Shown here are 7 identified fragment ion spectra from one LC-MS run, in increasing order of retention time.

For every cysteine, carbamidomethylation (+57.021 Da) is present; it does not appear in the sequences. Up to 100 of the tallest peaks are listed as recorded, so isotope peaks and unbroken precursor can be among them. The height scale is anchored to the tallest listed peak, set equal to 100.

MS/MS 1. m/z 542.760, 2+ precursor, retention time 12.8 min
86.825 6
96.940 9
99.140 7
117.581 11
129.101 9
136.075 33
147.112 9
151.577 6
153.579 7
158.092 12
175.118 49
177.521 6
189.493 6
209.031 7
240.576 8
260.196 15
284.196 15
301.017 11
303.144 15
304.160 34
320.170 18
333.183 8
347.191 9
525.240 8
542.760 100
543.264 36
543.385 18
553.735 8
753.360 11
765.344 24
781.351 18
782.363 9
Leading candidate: YRGQFEER
Posterior probability: 0.90
Not ruled out: none close
Calculated monoisotopic mass: 1083.5098 Da
Labelled peaks: immonium Y = 136.08, y1-NH3+ = 158.09, y1+ = 175.12, b2-NH3+ = 303.14, y2+ = 304.16, b2+ = 320.17, prec++ = 542.76, prec++ isotope = 543.26, a6+ = 753.36, y6+ = 765.34, b6+ = 781.35

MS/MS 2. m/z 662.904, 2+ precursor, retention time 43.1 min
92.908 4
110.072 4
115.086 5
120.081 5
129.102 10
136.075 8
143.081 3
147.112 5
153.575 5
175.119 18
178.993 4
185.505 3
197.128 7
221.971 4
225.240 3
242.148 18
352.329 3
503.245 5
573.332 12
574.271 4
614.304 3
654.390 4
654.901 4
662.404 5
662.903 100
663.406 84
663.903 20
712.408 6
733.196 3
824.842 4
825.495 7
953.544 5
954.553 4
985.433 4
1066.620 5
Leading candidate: AAVLQLRPLSTR
Posterior probability: 0.90
Not ruled out: none close
Calculated monoisotopic mass: 1323.7987 Da
Labelled peaks: a2+ = 115.09, b2+ = 143.08, y1+ = 175.12, b3+ = 242.15, y5+ = 573.33, prec-NH3++ = 654.39, prec++ = 662.90, prec++ isotope = 663.41, prec++ 2nd isotope = 663.90, y6-NH3+ = 712.41, y7-NH3+ = 825.50, y8-NH3+ = 953.54, y8-NH3+ isotope = 954.55, y9-NH3+ = 1066.62

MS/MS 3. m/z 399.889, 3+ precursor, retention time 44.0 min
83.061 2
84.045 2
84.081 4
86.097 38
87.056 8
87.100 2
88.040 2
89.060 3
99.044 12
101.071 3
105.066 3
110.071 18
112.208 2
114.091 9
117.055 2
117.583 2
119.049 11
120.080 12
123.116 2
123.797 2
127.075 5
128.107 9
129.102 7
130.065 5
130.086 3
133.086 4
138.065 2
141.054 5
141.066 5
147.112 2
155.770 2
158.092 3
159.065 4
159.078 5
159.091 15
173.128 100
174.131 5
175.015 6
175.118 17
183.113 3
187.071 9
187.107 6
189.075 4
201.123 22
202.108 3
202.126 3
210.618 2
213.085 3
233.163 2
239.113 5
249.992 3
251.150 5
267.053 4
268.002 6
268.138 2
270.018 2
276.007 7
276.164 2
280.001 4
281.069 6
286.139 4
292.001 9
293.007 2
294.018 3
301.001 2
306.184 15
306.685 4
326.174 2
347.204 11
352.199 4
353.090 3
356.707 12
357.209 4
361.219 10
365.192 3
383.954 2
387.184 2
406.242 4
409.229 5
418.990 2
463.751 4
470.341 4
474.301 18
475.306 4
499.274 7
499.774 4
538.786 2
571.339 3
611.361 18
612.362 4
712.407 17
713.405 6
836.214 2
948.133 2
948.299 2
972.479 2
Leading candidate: SIADVTHLSVR
Posterior probability: 0.99
Not ruled out: none close
Calculated monoisotopic mass: 1196.6513 Da
Labelled peaks: immonium L/I = 86.10, immonium L/I isotope = 87.10, immonium D = 88.04, immonium H = 110.07, y1-NH3+ = 158.09, a2+ = 173.13, a2+ isotope = 174.13, y1+ = 175.12, b2-H2O+ = 183.11, internal AD = 187.07, internal SV = 187.11, b2+ = 201.12, b2+ isotope = 202.13, internal TH = 239.11, internal HL = 251.15, internal ADV = 286.14, y5++ = 306.18, y5++ isotope = 306.69, internal THL = 352.20, y6++ = 356.71, y6++ isotope = 357.21, y3+ = 361.22, b4+ = 387.18, y7++ = 406.24, y8++ = 463.75, y4+ = 474.30, y4+ isotope = 475.31, y9++ = 499.27, y9++ isotope = 499.77, y5+ = 611.36, y5+ isotope = 612.36, y6+ = 712.41, y6+ isotope = 713.41

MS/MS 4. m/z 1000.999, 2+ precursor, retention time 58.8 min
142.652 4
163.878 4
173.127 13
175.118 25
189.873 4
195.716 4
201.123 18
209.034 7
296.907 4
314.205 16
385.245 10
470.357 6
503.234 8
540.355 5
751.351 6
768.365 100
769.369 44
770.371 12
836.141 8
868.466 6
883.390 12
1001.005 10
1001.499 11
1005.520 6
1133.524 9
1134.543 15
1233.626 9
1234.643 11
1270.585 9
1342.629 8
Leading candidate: TVIAFQAHHIDPAFYDR
Posterior probability: 0.99
Not ruled out: none close
Calculated monoisotopic mass: 1999.9904 Da
Labelled peaks: a2+ = 173.13, y1+ = 175.12, b2+ = 201.12, b3+ = 314.21, b4+ = 385.25, internal HHID = 503.23, y6+ = 768.37, y6+ isotope = 769.37, y6+ 2nd isotope = 770.37, b8+ = 868.47, y7+ = 883.39, b9+ = 1005.52, y9+ = 1133.52, b11+ = 1233.63, y10+ = 1270.59

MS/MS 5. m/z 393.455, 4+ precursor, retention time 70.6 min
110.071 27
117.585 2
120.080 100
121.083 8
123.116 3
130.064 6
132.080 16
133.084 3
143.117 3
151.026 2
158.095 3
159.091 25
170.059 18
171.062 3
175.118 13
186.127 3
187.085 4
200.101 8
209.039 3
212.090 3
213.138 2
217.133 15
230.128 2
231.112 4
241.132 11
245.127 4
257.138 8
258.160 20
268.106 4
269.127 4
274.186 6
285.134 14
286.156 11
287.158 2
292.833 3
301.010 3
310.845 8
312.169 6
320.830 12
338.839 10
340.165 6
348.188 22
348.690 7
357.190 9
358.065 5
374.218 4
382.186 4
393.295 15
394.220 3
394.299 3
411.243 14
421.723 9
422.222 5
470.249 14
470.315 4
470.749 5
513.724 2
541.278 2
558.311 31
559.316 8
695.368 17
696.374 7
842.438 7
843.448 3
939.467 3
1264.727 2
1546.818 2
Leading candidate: WVAQFPFHFHVR
Posterior probability: 0.99
Not ruled out: none close
Calculated monoisotopic mass: 1569.7993 Da
Labelled peaks: immonium H = 110.07, immonium F = 120.08, immonium F isotope = 121.08, immonium W = 159.09, y1+ = 175.12, internal AQ = 200.10, internal FP-CO = 217.13, internal FP = 245.13, internal FH-CO = 257.14, a2+ = 258.16, y2+ = 274.19, internal FH = 285.13, b2+ = 286.16, b2+ isotope = 287.16, y5++ = 348.19, y5++ isotope = 348.69, b3+ = 357.19, internal PFH = 382.19, y3+ = 411.24, y6++ = 421.72, y6++ isotope = 422.22, y7++ = 470.25, y7++ isotope = 470.75, y4+ = 558.31, y4+ isotope = 559.32, y5+ = 695.37, y5+ isotope = 696.37, y6+ = 842.44, y6+ isotope = 843.45

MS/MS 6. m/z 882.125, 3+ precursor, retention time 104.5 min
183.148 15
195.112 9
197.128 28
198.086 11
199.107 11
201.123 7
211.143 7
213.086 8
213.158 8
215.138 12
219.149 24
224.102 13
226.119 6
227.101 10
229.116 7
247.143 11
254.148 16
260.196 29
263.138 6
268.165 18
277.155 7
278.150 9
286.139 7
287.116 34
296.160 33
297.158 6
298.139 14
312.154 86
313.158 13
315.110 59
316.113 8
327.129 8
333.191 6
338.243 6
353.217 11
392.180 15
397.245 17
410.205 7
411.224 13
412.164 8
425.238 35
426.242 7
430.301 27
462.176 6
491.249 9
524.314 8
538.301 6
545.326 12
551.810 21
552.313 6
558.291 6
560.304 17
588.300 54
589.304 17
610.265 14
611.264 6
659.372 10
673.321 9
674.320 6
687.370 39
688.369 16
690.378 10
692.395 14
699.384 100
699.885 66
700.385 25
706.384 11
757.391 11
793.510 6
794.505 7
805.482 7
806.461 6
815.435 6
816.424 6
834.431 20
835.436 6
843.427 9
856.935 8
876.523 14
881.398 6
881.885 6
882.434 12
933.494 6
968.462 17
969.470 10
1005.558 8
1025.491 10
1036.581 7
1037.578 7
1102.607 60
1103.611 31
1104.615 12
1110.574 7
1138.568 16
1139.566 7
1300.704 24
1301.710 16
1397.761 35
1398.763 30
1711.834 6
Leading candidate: FVPVDIYVPGCPPTPEALFDGILK
Posterior probability: 0.99
Not ruled out: none close
Calculated monoisotopic mass: 2643.3658 Da
Labelled peaks: a2+ = 219.15, b2+ = 247.14, internal VPG = 254.15, y2+ = 260.20, internal PPT-H2O = 278.15, internal DGI = 286.14, internal PPT = 296.16, internal PEA = 298.14, internal PVD = 312.15, internal PVD isotope = 313.16, internal PGC = 315.11, internal PGC isotope = 316.11, internal DIY = 392.18, internal VPVD = 411.22, internal PGCP = 412.16, internal PVDI = 425.24, internal PVDI isotope = 426.24, y4+ = 430.30, internal VDIY = 491.25, y5+ = 545.33, y10++ = 551.81, y10++ isotope = 552.31, b5+ = 558.29, internal PVDIY = 588.30, internal PVDIY isotope = 589.30, internal PGCPPT = 610.27, internal PGCPPT isotope = 611.26, internal PEALFD = 673.32, internal PEALFD isotope = 674.32, internal PVDIYV = 687.37, internal PVDIYV isotope = 688.37, y13-H2O++ = 690.38, y6+ = 692.40, y13++ = 699.38, y13++ isotope = 699.89, y13++ 2nd isotope = 700.39, y7+ = 805.48, b7-H2O+ = 816.42, b7+ = 834.43, b7+ isotope = 835.44, y8+ = 876.52, b8+ = 933.49, y9+ = 1005.56, y10+ = 1102.61, y10+ isotope = 1103.61, y10+ 2nd isotope = 1104.62, y12+ = 1300.70, y12+ isotope = 1301.71, y13+ = 1397.76, y13+ isotope = 1398.76

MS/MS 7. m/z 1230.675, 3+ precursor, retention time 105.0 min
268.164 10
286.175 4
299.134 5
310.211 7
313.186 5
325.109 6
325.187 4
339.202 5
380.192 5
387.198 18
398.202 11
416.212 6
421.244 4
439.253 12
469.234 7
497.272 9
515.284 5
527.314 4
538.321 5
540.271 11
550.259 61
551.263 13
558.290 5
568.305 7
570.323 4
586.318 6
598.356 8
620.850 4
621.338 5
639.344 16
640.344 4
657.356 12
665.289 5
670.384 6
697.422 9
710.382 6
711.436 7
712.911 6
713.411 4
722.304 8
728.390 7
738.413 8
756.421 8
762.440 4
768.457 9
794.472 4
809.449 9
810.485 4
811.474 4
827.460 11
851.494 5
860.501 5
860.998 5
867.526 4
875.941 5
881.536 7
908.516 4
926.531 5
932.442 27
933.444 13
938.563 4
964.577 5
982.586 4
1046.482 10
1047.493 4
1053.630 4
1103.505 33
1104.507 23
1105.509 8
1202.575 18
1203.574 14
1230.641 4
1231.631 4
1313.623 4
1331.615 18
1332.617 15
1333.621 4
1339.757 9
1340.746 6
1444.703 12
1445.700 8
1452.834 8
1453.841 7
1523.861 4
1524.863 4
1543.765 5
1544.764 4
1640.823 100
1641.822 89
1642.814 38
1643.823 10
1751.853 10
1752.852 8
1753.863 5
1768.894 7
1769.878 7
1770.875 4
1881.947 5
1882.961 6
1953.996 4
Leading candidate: VSAGTVAAVAVADKVLALTALQPVIEVGNPLGDYPDR
Posterior probability: 0.99
Not ruled out: none close
Calculated monoisotopic mass: 3689.0040 Da
Labelled peaks: internal PLG = 268.16, internal ALT = 286.18, internal PVI = 310.21, internal ALQ = 313.19, internal QPV = 325.19, internal LQP = 339.20, y3+ = 387.20, b5-H2O+ = 398.20, b5+ = 416.21, internal PVIE = 439.25, b6-H2O+ = 497.27, b6+ = 515.28, internal PVIEV = 538.32, y4+ = 550.26, y4+ isotope = 551.26, b7-H2O+ = 568.31, b7+ = 586.32, b14++ = 620.85, b8-H2O+ = 639.34, b8-H2O+ isotope = 640.34, b8+ = 657.36, y5+ = 665.29, b15++ = 670.38, y6+ = 722.30, b9-H2O+ = 738.41, b9+ = 756.42, b17++ = 762.44, b10-H2O+ = 809.45, b10+ = 827.46, b19-H2O++ = 860.50, b19-H2O++ isotope = 861.00, y16-H2O++ = 875.94, b11-H2O+ = 908.52, b11+ = 926.53, y8+ = 932.44, y8+ isotope = 933.44, y9+ = 1046.48, y9+ isotope = 1047.49, y10+ = 1103.51, y10+ isotope = 1104.51, y10+ 2nd isotope = 1105.51, y11+ = 1202.58, y11+ isotope = 1203.57, y12-H2O+ = 1313.62, y12+ = 1331.62, y12+ isotope = 1332.62, y12+ 2nd isotope = 1333.62, b15+ = 1339.76, y13+ = 1444.70, y13+ isotope = 1445.70, b16+ = 1452.83, b16+ isotope = 1453.84, b17+ = 1523.86, b17+ isotope = 1524.86, y14+ = 1543.77, y14+ isotope = 1544.76, y15+ = 1640.82, y15+ isotope = 1641.82, y15+ 2nd isotope = 1642.81, y15+ 3rd isotope = 1643.82, y16-NH3+ = 1751.85, y16-NH3+ isotope = 1752.85, y16-NH3+ 2nd isotope = 1753.86, y16+ = 1768.89, y17+ = 1881.95, y17+ isotope = 1882.96

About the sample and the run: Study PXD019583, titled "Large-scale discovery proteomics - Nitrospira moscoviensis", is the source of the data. Sampled organism(s): Nitrospira moscoviensis. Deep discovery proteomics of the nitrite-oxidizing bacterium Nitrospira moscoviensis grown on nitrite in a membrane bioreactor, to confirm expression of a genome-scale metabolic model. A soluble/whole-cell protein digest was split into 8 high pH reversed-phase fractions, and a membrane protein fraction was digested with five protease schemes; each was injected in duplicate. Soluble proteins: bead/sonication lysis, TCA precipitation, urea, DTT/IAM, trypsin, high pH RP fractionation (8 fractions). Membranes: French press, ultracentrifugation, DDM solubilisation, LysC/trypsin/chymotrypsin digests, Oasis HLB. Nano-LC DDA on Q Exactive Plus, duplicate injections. The sample: run type: fraction series; strain: M-1; genome: NZ_CP011801.1; material: cells; medium: NOB mineral salts medium with nitrite; setting: membrane bioreactor, steady state; extract: soluble protein fraction, high pH reversed-phase fractionated; fraction: high pH fraction 8. Digestion protease: trypsin.